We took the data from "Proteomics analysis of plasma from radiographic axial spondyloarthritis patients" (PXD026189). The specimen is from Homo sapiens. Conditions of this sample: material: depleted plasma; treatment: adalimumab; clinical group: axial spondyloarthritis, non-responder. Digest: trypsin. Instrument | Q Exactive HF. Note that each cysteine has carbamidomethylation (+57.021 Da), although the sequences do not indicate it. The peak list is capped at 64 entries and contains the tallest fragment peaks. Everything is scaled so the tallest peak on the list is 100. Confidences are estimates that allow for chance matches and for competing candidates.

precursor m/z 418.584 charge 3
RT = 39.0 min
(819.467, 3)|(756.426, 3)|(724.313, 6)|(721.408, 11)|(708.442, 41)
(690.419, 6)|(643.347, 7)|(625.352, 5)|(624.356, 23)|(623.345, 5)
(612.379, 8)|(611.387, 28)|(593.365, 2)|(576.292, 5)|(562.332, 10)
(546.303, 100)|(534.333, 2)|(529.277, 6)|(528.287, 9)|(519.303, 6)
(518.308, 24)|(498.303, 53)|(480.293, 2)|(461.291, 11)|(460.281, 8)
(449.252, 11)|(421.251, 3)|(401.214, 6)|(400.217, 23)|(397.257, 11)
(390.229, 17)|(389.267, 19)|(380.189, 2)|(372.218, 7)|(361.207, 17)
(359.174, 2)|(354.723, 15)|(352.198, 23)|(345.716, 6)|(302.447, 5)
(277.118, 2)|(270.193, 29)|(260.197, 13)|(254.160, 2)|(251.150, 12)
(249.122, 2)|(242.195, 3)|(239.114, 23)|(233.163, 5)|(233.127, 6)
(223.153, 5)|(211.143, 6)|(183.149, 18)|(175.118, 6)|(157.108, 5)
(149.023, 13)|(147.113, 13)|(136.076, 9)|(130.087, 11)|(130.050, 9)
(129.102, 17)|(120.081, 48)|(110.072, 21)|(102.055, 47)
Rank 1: RLFQ[Deamidated]PLTHLK (confident, 98%)
Modified residues: deamidation on Q4
Chemical formula: C59H96N16O14
Share of listed intensity explained: 67%
Protein: Carboxypeptidase N subunit 2 (CPN2, P22792)
Residues: 163-172
Organism: Homo sapiens
Observed mass: 1252.730 Da
Interpreted peaks:
(819.467, 3) = y7-H2O|(756.426, 3) = unassigned|(724.313, 6) = unassigned|(721.408, 11) = unassigned|(708.442, 41) = y6
(690.419, 6) = unassigned|(643.347, 7) = unassigned|(625.352, 5) = unassigned|(624.356, 23) = unassigned|(623.345, 5) = unassigned
(612.379, 8) = unassigned|(611.387, 28) = y5|(593.365, 2) = unassigned|(576.292, 5) = unassigned|(562.332, 10) = int. PLTHL
(546.303, 100) = b4|(534.333, 2) = unassigned|(529.277, 6) = b4-NH3|(528.287, 9) = b4-H2O|(519.303, 6) = unassigned
(518.308, 24) = a4|(498.303, 53) = y4|(480.293, 2) = y4-H2O|(461.291, 11) = unassigned|(460.281, 8) = unassigned
(449.252, 11) = int. PLTH|(421.251, 3) = unassigned|(401.214, 6) = unassigned|(400.217, 23) = unassigned|(397.257, 11) = y3
(390.229, 17) = unassigned|(389.267, 19) = a3|(380.189, 2) = unassigned|(372.218, 7) = unassigned|(361.207, 17) = unassigned
(359.174, 2) = unassigned|(354.723, 15) = y6^2+|(352.198, 23) = int. LTH|(345.716, 6) = y6-H2O^2+|(302.447, 5) = unassigned
(277.118, 2) = int. FQ[Deamidated]|(270.193, 29) = b2|(260.197, 13) = y2|(254.160, 2) = unassigned|(251.150, 12) = int. HL
(249.122, 2) = int. FQ[Deamidated]-CO|(242.195, 3) = a2|(239.114, 23) = int. TH|(233.163, 5) = unassigned|(233.127, 6) = unassigned
(223.153, 5) = int. HL-CO|(211.143, 6) = int. PL|(183.149, 18) = int. PL-CO|(175.118, 6) = unassigned|(157.108, 5) = unassigned
(149.023, 13) = unassigned|(147.113, 13) = y1|(136.076, 9) = unassigned|(130.087, 11) = y1-NH3|(130.050, 9) = unassigned
(129.102, 17) = y1-H2O|(120.081, 48) = F immonium|(110.072, 21) = H immonium|(102.055, 47) = unassigned